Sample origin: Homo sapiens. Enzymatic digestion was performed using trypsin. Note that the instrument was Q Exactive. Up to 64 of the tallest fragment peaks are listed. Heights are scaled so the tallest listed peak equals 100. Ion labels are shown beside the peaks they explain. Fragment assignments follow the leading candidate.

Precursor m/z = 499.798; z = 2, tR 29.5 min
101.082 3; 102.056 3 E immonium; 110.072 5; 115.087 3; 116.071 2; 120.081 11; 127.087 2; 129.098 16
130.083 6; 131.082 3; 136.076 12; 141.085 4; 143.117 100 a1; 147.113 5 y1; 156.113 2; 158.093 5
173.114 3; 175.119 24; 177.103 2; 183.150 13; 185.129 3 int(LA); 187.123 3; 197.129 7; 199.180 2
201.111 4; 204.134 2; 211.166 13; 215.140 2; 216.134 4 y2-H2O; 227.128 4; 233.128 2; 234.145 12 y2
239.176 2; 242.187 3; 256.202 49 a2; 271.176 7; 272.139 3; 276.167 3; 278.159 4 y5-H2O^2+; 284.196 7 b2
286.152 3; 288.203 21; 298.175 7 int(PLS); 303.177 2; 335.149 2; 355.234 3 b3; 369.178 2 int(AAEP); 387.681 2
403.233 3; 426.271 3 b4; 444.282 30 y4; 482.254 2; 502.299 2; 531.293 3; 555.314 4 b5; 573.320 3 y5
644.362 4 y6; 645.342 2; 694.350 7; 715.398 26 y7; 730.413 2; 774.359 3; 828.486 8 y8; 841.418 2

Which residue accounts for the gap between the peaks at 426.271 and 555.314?
Measured gap 129.043 versus residue mass 129.043: a match to glutamate (E).

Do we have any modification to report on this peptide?
Yep: carbamidomethylation on the N-terminus.

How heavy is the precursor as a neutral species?
In daltons, 997.581, from (m/z − 1.00728) × 2.

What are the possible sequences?
* [Carbamidomethyl]-LLAAEPLSK: 90%